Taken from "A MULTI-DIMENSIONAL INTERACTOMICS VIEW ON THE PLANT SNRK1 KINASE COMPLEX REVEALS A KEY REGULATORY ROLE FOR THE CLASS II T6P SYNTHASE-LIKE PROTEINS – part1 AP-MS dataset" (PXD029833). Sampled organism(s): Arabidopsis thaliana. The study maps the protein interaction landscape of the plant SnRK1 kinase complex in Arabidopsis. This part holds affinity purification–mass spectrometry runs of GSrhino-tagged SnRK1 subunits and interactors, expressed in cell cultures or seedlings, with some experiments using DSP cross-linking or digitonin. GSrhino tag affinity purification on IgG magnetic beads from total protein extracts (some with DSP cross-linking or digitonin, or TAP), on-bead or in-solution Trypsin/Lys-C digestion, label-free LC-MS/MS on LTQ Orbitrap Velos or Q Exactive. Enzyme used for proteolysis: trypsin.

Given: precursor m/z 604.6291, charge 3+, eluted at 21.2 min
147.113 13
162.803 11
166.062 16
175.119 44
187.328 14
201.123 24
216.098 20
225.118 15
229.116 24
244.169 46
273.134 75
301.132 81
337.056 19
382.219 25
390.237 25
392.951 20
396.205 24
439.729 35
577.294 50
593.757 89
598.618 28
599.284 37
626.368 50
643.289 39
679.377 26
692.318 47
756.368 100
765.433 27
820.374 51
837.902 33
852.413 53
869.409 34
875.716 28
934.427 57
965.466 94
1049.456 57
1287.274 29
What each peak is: 175.12 = y1 | 577.29 = y5 | 692.32 = y6 | 820.37 = y7 | 934.43 = y8 | 1049.46 = y9 | 593.76 = y10(2+) | 643.29 = y11(2+) | 756.37 = y13(2+) | 837.90 = y14(2+) | 301.13 = b2 | 626.37 = b5 | 382.22 = b6(2+) | 439.73 = b7(2+) | 396.21 = b3-H2O | 273.13 = a2 | 598.62 = precursor-H2O(3+) | 390.24 = YLL internal
Best candidate: HYLLVHDNQDATTER - 99%
Formula: C77H118N24O27; Bonds covered: 10 of 14; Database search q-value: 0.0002; Neutral mass: 1810.865 Da